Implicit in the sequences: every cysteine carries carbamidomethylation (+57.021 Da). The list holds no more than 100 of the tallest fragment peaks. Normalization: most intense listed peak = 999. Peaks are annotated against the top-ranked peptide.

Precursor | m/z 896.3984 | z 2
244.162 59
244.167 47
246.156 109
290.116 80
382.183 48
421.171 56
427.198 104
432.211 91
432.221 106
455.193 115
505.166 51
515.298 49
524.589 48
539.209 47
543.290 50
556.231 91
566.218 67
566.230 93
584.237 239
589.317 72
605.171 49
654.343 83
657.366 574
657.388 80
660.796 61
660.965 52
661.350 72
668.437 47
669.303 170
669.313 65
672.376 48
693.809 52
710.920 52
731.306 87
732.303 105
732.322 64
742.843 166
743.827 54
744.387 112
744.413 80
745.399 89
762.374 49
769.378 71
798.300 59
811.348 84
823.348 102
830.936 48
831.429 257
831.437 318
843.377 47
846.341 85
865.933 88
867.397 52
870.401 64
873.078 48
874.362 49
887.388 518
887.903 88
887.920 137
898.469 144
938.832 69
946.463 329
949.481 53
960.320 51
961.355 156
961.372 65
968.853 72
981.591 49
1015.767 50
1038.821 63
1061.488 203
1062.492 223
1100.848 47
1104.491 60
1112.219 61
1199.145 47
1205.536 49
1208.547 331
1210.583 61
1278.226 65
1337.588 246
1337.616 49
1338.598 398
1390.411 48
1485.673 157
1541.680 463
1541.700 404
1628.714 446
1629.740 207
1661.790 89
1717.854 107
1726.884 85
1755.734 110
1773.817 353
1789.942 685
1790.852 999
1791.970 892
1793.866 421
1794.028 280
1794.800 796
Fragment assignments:
* 246.156 = y2
* 290.116 = b3-H2O
* 421.171 = int SGFE
* 427.198 = a4
* 432.221 = y4
* 455.193 = b4
* 543.290 = y5-NH3
* 566.230 = b5-H2O
* 584.237 = b5
* 657.366 = y6
* 660.796 = y12-NH3 2+
* 669.303 = y12 2+
* 731.306 = b6
* 742.843 = y13 2+
* 744.413 = y7
* 831.429 = y8
* 846.341 = b7
* 887.388 = precursor-H2O 2+
* 946.463 = y9
* 961.355 = b8
* 1061.488 = y10
* 1062.492 = y10 iso1
* 1208.547 = y11
* 1337.588 = y12
* 1338.598 = y12 iso1
* 1541.680 = y14
* 1628.714 = y15
Candidates:
* YSGFEFDDSSPKGEAR (almost certain)
Elemental formula: C78H110N20O29
Monoisotopic mass: 1790.7748 Da
Precursor error: +4.2 ppm
Backbone bonds with an ion: 12 of 15
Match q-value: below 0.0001
Residues the ladder does not order: P11-K12, G13-E14, A15-R16

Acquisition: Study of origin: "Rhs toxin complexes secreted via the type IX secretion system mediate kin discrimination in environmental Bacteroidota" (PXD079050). Source organism: Chryseobacterium nematophagum. Sample details: material: culture supernatant (secreted proteins); time: overnight culture; extract: TCA precipitation. The protease used was trypsin. The instrument in this experiment was timsTOF HT.